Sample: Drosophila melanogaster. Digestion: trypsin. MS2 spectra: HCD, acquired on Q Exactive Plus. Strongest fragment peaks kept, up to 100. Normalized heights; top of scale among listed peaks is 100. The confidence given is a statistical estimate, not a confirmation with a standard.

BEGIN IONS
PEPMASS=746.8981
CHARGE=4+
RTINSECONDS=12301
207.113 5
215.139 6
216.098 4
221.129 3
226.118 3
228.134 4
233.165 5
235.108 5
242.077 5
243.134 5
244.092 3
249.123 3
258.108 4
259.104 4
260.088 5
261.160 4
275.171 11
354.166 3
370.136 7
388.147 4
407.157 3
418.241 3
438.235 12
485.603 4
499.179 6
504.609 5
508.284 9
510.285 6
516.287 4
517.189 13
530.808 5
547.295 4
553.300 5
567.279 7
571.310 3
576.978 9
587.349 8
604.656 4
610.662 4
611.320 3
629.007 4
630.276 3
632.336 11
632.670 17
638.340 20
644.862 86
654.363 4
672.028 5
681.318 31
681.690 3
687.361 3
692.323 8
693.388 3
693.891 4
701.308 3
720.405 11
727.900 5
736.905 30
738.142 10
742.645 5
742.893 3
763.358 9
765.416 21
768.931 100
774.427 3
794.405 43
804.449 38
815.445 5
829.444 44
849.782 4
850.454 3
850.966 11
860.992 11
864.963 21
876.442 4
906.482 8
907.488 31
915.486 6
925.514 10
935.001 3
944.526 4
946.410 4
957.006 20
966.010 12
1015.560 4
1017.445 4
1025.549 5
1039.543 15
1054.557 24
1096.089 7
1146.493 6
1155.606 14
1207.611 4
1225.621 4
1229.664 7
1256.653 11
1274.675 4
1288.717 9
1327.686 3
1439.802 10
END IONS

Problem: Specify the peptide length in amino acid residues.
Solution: Length: 26 residues.

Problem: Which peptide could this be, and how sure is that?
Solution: RFNRYPLIIDPSGQATTFLLNEYAGK
Probability: 99%
Other candidates: none close

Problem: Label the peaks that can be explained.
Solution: 207.113 int(YA-CO) | 216.098 int(NE-CO) | 221.129 int(TF-CO) | 228.134 int(LN) | 233.165 int(FL-CO) | 235.108 int(YA) | 244.092 int(NE) | 249.123 int(TF) | 261.160 int(FL) | 275.171 y_3 | 407.157 int(NEY) | 438.235 y_4 | 530.808 b_8²⁺ | 553.300 b_14³⁺ | 567.279 y_5 | 576.978 b_15³⁺ | 587.349 b_9²⁺ | 610.662 b_16³⁺ | 644.862 b_10²⁺ | 681.318 y_6 | 693.388 b_11²⁺ | 693.891 b_11²⁺+i | 727.900 b_12-H2O²⁺ | 736.905 b_12²⁺ | 742.645 p-NH3⁴⁺ | 742.893 p-NH3⁴⁺+i | 765.416 b_13²⁺ | 794.405 y_7 | 829.444 b_14²⁺ | 849.782 b_22³⁺ | 864.963 b_15²⁺ | 906.482 b_16-H2O²⁺ | 907.488 y_8 | 915.486 b_16²⁺ | 957.006 b_17-H2O²⁺ | 966.010 b_17²⁺ | 1039.543 b_18²⁺ | 1054.557 y_9 | 1096.089 b_19²⁺ | 1155.606 y_10 | 1256.653 y_11 | 1288.717 b_10 | 1327.686 y_12

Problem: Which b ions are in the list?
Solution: b8, b9, b10, b11, b12, b13, b14, b15, b16, b17, b18, b19 and b22.

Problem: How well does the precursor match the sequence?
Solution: Compared with the calculated m/z (746.8962), the error amounts to +2.6 ppm.

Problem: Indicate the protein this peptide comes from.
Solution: Dynein heavy chain, cytoplasmic (Dhc64C, P37276), residues 3568 to 3593.